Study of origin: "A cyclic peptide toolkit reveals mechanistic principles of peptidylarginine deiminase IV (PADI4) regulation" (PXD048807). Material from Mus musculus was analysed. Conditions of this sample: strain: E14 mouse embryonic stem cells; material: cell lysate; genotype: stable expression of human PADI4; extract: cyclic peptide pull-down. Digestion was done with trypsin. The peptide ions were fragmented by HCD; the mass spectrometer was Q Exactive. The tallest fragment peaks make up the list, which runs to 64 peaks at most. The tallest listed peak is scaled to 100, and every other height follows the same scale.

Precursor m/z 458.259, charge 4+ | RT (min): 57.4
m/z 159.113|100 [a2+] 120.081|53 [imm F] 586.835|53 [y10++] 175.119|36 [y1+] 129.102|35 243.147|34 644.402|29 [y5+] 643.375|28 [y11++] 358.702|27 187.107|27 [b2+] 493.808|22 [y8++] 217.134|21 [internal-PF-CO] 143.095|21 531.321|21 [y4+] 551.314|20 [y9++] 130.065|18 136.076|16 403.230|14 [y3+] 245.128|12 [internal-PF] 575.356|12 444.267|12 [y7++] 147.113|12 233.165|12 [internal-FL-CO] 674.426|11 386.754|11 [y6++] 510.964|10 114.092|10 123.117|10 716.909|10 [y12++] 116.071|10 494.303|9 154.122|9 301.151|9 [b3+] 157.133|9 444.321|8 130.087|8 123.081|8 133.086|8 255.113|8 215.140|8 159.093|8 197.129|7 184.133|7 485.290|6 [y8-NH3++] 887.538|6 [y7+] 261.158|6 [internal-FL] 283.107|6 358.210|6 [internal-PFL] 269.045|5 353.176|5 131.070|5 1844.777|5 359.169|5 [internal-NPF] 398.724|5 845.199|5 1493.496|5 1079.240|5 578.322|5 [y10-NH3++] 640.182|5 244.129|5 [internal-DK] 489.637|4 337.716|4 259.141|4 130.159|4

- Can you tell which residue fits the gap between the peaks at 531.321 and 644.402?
  The spacing comes out at 113.081. That corresponds to leucine or isoleucine (L/I), residue mass 113.084.

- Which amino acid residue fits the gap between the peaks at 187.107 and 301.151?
  Here the gap is 114.044, a match for asparagine (N) with its residue mass of 114.043.

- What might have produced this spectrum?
  - SVNPFLADVDKLKLDR, 99%

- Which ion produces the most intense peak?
  The peak at m/z 159.113 is assigned to a2+, which represents the first 2 residues (SV), charge 1+, minus CO.